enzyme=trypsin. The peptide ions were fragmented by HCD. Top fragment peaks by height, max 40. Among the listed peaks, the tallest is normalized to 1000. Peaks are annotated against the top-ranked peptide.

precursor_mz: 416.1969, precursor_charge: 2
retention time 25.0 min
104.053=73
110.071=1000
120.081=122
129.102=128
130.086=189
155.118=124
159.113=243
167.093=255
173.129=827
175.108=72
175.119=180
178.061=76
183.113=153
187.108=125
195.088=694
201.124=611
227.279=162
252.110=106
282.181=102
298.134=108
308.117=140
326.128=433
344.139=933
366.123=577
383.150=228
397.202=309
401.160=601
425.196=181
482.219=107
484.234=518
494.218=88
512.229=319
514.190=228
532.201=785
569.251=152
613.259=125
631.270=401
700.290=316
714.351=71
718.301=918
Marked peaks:
ion	m/z
y3	344.14
y4	401.16
y5	532.20
y6	631.27
y7	718.30
b2	201.12
y3-H2O	326.13
y4-H2O	383.15
y7-H2O	700.29
b2-H2O	183.11
b3-H2O	282.18
a2	173.13
int SV-CO	159.11
int GH-CO	167.09
int SV	187.11
int GH	195.09
int GHG	252.11
int VMGH	425.20
M immonium	104.05
H immonium	110.07
Candidate peptides:
1. ISVMGHGM [99%]
Chemical formula: C34H58N10O10S2
Monoisotopic mass: 830.3779 Da
Mass error: +1.6 ppm
Intensity explained: 70%
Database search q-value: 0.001
Cleavage: one end was not made by the enzyme
Residues whose order the peaks leave open: H6-M8